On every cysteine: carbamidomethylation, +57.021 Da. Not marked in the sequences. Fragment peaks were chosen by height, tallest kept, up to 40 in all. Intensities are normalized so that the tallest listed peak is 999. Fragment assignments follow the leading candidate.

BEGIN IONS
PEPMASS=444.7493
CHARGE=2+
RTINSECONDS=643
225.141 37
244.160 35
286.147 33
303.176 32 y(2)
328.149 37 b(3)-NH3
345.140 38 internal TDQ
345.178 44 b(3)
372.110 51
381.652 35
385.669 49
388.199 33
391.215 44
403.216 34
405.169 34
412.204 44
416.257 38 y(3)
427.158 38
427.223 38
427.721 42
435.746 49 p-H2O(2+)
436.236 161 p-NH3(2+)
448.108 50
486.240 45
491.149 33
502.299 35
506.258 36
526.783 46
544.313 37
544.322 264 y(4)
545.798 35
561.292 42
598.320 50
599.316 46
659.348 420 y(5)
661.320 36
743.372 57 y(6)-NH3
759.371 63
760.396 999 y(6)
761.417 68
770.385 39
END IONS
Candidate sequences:
1. KTDQLQR [99%]
Theoretical neutral mass: 887.4825 Da
Precursor error: +1.8 ppm
Bond coverage: 5 of 6
Protein: Mucoidy inhibitor MuiA family protein (NEF87_001329, A0ABY6HRD9)
Protein positions: 84-90
Precursor neutral mass: 887.484 Da

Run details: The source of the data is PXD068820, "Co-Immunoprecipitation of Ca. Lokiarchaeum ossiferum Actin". Taxon: Candidatus Lokiarchaeum ossiferum. Enzyme: trypsin. Instrument used: timsTOF HT.